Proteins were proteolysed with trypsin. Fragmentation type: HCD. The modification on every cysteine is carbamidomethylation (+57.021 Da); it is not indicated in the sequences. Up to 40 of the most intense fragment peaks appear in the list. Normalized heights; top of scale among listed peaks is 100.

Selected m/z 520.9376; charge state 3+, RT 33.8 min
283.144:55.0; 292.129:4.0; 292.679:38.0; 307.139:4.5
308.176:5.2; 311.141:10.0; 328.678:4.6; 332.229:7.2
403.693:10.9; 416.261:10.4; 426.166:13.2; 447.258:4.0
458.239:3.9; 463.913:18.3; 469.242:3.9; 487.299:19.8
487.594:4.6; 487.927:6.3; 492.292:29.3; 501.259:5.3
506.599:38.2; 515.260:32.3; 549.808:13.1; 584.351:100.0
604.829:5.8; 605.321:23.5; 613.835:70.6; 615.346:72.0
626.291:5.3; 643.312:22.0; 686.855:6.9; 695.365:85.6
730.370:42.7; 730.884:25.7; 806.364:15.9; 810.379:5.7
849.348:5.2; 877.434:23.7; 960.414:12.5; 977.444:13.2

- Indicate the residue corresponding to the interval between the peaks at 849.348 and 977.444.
  The spacing comes out at 128.096. That corresponds to lysine (K), residue mass 128.095.

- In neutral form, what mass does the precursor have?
  The neutral mass is 1559.791 Da, from (m/z − 1.00728) × 3.

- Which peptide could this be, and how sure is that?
  1. (+43.01)-GAYQDRDKPAQIR - very high, 99%

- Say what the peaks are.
  * 416.261 = y3
* 487.299 = y4
* 584.351 = y5
* 292.679 = y5^2
* 492.292 = y8^2
* 549.808 = y9^2
* 613.835 = y10^2
* 695.365 = y11^2
* 463.913 = y11^3
* 730.884 = y12^2
* 487.594 = y12^3
* 849.348 = b7
* 977.444 = b8
* 604.829 = y10-H2O^2
* 605.321 = y10-NH3^2
* 686.855 = y11-NH3^2
* 960.414 = b8-NH3
* 307.139 = a3
* 515.260 = precursor-NH3^3
* 292.129 = int(YQ)
* 487.927 = y12^3+i